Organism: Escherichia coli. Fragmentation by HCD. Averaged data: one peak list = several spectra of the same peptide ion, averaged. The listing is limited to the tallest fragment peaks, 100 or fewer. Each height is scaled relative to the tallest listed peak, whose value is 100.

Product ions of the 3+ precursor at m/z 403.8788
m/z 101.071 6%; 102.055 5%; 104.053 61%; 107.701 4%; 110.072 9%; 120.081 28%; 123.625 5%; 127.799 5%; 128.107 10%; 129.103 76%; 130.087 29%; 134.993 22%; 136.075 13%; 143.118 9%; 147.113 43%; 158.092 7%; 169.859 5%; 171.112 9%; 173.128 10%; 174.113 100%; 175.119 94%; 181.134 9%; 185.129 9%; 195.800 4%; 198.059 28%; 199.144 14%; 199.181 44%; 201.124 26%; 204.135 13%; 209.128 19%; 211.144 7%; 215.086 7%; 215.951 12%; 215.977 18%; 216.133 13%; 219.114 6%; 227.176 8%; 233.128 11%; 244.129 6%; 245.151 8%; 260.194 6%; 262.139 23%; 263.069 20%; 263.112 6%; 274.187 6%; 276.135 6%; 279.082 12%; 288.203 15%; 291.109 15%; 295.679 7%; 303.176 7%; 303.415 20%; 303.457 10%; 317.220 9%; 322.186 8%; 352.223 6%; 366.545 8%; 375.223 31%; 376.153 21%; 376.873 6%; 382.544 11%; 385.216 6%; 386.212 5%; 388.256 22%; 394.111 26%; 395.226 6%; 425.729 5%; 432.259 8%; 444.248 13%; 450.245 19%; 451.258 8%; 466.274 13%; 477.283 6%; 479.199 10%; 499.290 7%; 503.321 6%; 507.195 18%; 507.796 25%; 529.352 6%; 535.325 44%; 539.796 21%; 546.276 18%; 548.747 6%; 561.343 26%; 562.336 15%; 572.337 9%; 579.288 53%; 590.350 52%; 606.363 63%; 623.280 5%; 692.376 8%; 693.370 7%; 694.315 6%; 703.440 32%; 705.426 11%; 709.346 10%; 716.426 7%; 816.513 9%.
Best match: MM[Oxidation]DLISKIDK - likely; or M[Oxidation]MDLISKIDK - long shot
From protein: PTS system mannose-specific EIIAB component (manX, P69797)
Location: 314-323
Protein's organism: Escherichia coli
Assigned peaks for the leading candidate: 104.053 immonium M, 129.103 y1-H2O, 130.087 y1-NH3, 147.113 y1, 215.086 b2-CH4SO, 244.129 y2-H2O, 262.139 y2, 279.082 b2, 295.679 y5++, 352.223 y6++, 375.223 y3, 376.153 internal M[Oxidation]DL, 382.544 precursor-CH4SO+++, 394.111 b3, 444.248 internal SKID, 466.274 y8++, 479.199 a4, 503.321 y4, 507.195 b4, 507.796 y9-CH4SO++, 539.796 y9++, 572.337 y5-H2O, 590.350 y5, 703.440 y6, 816.513 y7